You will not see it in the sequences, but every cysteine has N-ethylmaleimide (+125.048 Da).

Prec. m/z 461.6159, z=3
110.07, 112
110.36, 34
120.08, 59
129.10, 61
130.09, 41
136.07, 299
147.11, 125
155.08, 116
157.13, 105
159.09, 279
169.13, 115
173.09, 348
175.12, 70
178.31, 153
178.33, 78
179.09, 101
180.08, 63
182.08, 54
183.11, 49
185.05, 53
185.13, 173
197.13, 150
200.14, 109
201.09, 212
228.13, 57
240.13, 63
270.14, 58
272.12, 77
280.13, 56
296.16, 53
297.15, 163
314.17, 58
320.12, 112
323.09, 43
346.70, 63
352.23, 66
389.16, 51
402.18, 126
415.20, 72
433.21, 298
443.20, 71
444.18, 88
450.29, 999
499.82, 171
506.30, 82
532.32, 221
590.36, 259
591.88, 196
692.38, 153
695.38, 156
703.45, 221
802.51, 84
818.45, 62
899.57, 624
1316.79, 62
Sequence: AEALVPVISSLRK [99%]
Theoretical neutral mass: 1381.8293 Da | Stretches of unproven order: A1-E2, S9-R12
Labelled peaks: 450.29 is y8++; 899.57 is y8+; 173.09 is a2+; 590.36 is y5+; 703.45 is y6+; 201.09 is b2+; 591.88 is y11++; 185.13 is AL internal; 499.82 is y9++; 197.13 is VP internal; 147.11 is y1+; 169.13 is VP-CO internal; 200.14 is y3-NH3++; 157.13 is AL-CO internal; 802.51 is y7+; 272.12 is b3+; 352.23 is y6++; 129.10 is y1-H2O+; 314.17 is EAL internal; 296.16 is EAL-H2O internal; 130.09 is y1-NH3+

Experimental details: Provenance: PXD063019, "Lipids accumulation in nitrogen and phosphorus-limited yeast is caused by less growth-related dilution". Species listed for the study: Yarrowia lipolytica and Rhodotorula toruloides. Proteins were subjected to digestion with trypsin. The data were collected using HCD fragmentation.